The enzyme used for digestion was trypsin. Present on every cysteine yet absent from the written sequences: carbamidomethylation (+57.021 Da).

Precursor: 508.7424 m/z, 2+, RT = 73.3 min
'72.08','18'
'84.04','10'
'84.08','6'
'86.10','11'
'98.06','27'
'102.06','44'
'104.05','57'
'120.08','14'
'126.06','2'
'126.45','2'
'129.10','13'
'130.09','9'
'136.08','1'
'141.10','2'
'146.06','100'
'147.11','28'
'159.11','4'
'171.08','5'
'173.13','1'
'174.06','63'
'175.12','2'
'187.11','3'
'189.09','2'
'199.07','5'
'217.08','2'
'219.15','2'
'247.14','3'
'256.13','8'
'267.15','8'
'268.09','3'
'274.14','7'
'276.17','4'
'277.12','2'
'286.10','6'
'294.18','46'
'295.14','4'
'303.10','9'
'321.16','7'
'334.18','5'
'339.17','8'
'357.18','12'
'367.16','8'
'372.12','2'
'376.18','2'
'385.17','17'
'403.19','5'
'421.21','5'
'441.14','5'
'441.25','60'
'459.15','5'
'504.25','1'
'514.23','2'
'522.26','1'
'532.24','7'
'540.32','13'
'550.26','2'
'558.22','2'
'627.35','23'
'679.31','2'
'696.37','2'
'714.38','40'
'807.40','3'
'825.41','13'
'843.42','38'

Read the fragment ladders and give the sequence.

The precursor is at m/z 508.7424, its charge is 2+, and its neutral mass is 1015.470 Da.

y series, read from the C-terminus, starting from water plus a proton (19.018):
y1 147.11: +128.09 = K
y2 294.18: +147.07 = F
y3 441.25: +147.07 = F
y4 540.32: +99.07 = V
y5 627.35: +87.03 = S
y6 714.38: +87.03 = S
y7 843.42: +129.04 = E
From the last y ion to the intact peptide (MH+): 173.06 = M with the terminal +42.01

b series | from N-terminus | start H+ (1.007):
b1 174.06: +173.05 = M with the terminal +42.01
b2 303.10: +129.04 = E

Spectrum assigned to [Acetyl]-MESSVFFK (calc. 1015.468 Da).

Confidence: very high
Marked peaks:
a_1: 146.06
b_1: 174.06
y_3: 441.25
imm M: 104.05
y_2: 294.18
imm E: 102.06
y_6: 714.38
y_7: 843.42
y_1: 147.11
y_5: 627.35
imm V: 72.08
imm F: 120.08
y_4: 540.32
y_1-H2O: 129.10
y_7-H2O: 825.41
imm E-H2O: 84.04
b_2: 303.10
y_1-NH3: 130.09
int(FF-CO): 267.15
int(SSV-H2O): 256.13
int(SSV): 274.14
imm K-NH3: 84.08
int(ES-H2O): 199.07
int(SVF): 334.18
int(SSVF): 421.21
b_4-H2O: 459.15
int(FF): 295.14
int(SV-CO): 159.11
y_2-H2O: 276.17
int(VF): 247.14
int(SV): 187.11
b_5-H2O: 558.22
b_3-H2O: 372.12
int(ES): 217.08
int(VF-CO): 219.15
int(ES-CO): 189.09
y_6-H2O: 696.37